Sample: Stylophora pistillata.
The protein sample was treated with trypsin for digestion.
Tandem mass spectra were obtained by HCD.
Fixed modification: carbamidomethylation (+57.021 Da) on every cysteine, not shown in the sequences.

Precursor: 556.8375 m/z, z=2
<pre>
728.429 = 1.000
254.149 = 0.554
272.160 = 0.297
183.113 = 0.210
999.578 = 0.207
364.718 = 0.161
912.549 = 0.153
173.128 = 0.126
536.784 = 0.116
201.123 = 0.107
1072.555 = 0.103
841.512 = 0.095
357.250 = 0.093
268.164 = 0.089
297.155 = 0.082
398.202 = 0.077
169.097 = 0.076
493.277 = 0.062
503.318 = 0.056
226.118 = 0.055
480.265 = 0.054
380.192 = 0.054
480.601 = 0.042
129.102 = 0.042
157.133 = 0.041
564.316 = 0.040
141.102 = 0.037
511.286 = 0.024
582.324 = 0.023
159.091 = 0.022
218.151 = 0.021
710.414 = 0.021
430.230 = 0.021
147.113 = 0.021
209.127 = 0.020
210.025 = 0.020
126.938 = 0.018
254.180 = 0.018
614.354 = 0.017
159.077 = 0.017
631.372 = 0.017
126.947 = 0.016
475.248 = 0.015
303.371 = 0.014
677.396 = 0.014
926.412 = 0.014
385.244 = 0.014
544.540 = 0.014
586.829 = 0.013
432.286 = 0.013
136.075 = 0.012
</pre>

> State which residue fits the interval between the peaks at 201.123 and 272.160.
Gap 71.037: alanine (A), residue mass 71.037.

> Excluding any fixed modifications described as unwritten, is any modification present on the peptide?
Nope.

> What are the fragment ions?
y1-18 129.102
y1 147.113
int. SA 159.077
a2 173.128
b2-18 183.113
b2 201.123
y2 218.151
int. PQ 226.118
b3-18 254.149
b3 272.160
int. PQA 297.155
a4 357.250
y7^2+ 364.718
b4 385.244
int. PQAT 398.202
y4 432.286
y5 503.318
int. PQATI 511.286
int. PQATIA 582.324
y6-17 614.354
y6 631.372
y7-18 710.414
y7 728.429
y8 841.512
y9 912.549
y10 999.578

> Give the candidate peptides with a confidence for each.
ISALPQATIAK
Match confidence: very high, 99%
Runners-up: none found

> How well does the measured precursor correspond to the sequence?
Theory gives m/z 556.8373; the error is then +0.3 ppm.